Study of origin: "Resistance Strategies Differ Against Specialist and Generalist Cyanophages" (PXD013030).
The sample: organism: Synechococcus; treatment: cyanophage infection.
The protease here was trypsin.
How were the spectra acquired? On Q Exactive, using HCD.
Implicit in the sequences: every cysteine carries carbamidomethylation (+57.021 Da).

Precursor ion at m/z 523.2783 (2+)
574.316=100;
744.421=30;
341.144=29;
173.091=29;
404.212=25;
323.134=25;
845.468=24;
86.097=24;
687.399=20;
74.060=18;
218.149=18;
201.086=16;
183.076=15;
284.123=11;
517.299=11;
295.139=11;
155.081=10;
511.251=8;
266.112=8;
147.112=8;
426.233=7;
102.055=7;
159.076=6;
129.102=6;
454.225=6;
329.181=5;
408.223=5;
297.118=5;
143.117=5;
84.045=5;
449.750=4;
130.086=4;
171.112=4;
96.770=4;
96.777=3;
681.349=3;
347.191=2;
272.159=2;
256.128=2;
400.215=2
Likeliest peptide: none found
Neutral mass: 1044.542 Da